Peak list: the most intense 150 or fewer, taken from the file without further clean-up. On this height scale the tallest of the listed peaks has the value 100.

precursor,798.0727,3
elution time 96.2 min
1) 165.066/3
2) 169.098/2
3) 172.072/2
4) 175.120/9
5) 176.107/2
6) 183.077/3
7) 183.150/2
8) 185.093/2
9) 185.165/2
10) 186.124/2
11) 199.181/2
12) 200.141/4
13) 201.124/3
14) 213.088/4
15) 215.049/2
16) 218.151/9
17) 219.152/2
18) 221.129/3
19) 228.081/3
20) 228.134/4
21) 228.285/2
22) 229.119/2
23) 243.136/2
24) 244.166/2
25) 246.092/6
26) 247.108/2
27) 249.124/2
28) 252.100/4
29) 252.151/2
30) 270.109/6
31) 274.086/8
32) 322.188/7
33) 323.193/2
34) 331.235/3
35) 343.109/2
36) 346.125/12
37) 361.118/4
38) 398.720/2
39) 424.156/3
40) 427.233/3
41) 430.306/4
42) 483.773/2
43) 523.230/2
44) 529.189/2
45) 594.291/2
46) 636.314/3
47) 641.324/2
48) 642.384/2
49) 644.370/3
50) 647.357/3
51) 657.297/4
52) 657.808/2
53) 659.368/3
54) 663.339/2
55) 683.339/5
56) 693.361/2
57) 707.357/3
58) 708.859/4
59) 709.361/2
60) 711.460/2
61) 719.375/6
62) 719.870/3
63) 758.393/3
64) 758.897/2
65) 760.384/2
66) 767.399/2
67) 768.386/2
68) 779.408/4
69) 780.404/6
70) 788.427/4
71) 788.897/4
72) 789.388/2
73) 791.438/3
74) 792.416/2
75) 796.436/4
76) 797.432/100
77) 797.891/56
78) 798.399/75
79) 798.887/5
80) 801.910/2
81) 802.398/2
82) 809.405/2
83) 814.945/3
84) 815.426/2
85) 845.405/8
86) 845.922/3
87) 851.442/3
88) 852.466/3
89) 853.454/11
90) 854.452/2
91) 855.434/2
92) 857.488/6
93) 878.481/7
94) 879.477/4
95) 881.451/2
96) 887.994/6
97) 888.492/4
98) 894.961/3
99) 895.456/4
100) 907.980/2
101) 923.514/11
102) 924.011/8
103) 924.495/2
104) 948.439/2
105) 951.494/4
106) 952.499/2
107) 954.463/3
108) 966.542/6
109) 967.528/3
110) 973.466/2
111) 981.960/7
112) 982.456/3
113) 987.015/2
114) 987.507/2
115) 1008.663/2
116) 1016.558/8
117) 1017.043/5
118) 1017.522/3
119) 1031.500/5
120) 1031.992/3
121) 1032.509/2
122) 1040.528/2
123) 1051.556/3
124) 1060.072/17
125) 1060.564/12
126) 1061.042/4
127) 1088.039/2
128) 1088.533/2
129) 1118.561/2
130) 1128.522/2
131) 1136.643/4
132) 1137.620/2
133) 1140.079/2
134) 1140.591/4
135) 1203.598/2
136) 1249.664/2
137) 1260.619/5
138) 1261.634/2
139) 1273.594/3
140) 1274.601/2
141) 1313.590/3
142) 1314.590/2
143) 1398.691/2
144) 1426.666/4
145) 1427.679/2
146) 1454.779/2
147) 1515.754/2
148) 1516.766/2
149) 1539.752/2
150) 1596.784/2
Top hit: [Acetyl]-AC[Carbamidomethyl]SWAARPWQGLIGHNDVLAK
Reliability: fairly high
Runners-up: -
Monoisotopic mass: 2391.1906 Da; Intensity explained: 26%; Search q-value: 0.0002; Organism: Bombyx mori
Annotation: 200.141 (y2-H2O+); 201.124 (y2-NH3+); 218.151 (y2+); 219.152 (y2+ iso1); 246.092 (a2+); 274.086 (b2+); 331.235 (y3+); 343.109 (b3-H2O+); 361.118 (b3+); 398.720 (y7++); 427.233 (y8++); 430.306 (y4+); 483.773 (y9++); 529.189 (b4-H2O+); 657.297 (b11++); 659.368 (y6+); 779.408 (y7-NH3+); 796.436 (y7+); 852.466 (y15++); 853.454 (y8+); 854.452 (y8+ iso1); 887.994 (y16++); 888.492 (y16++ iso1); 923.514 (y17++); 924.011 (y17++ iso1); 966.542 (y9+); 981.960 (b17++); 982.456 (b17++ iso1); 1016.558 (y18++); 1031.500 (b18++); 1051.556 (y19-NH3++); 1060.072 (y19++); 1088.039 (b19++); 1088.533 (b19++ iso1); 1128.522 (b9+); 1136.643 (y11+); 1140.079 (y20++); 1140.591 (y20++ iso1); 1313.590 (b11+); 1314.590 (b11+ iso1); 1426.666 (b12+); 1427.679 (b12+ iso1); 1539.752 (b13+); 1596.784 (b14+)

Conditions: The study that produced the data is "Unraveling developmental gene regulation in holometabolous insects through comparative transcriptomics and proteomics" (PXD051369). The sample material stems from Bombyx mori. Recorded for this sample: material: whole animal; time: pupa, day 3 post-pupation; stage: pupa. Protein digestion was performed with trypsin. Instrument = Orbitrap Exploris 480; fragmentation = HCD.